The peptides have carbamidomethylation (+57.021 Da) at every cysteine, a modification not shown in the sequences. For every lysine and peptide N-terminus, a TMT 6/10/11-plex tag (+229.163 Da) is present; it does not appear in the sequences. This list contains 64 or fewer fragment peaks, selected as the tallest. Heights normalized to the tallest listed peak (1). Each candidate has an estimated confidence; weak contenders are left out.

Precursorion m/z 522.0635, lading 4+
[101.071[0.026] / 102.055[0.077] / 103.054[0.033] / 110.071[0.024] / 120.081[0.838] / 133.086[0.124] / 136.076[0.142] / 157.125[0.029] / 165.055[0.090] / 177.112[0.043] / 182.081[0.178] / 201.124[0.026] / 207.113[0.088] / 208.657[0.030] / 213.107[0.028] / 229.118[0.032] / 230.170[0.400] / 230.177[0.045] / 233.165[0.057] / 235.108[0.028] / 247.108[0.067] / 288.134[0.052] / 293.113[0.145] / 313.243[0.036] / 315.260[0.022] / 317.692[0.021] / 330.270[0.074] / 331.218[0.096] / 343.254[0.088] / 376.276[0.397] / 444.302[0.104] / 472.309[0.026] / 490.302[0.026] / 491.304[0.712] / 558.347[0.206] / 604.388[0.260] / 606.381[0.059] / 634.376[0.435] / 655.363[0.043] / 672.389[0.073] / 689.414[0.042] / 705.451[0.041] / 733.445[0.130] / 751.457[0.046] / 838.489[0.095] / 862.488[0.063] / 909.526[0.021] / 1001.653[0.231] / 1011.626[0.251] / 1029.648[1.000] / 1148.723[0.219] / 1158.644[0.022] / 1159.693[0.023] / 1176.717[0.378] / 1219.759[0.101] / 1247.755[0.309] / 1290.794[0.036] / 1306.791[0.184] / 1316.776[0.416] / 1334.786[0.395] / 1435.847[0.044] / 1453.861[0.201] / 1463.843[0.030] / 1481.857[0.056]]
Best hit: TLNNKFASFIDK
Probability: 99%
Other possibilities: none close
Mods: only the fixed ones | Molecular formula: C88[13C]12H160N19[15N]3O25 | Precursor mass error: +0.5 ppm | Observed mass: 2084.225 Da | Order taken from the database: none
Identified fragments:
376.276,y1
491.304,y2
604.388,y3
751.457,y4
838.489,y5
909.526,y6
331.218,b1
444.302,b2
558.347,b3
672.389,b4
1029.648,b5
1176.717,b6
1247.755,b7
1334.786,b8
1481.857,b9
733.445,y4-H2O
655.363,b4-NH3
1159.693,b6-NH3
1316.776,b8-H2O
1463.843,b9-H2O
1001.653,a5
1148.723,a6
1219.759,a7
1306.791,a8
1453.861,a9
201.124,internal ID-CO
207.113,internal SF-CO
229.118,internal ID
235.108,internal SF
472.309,internal NK
120.081,Imm-F
230.170,whole tag

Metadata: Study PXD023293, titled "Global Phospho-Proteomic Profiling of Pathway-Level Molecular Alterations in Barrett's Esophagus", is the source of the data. Sampled organism(s): Homo sapiens. Sample conditions: material: esophageal biopsy; multiplexed: Barrett's esophagus, paired adjacent normal and non-Barrett's control biopsies. Enzymatic digestion was performed using trypsin. The peptides were measured on Q Exactive HF-X. Fragment m/z values are singly charged equivalents where a charge could be assigned, and as recorded otherwise.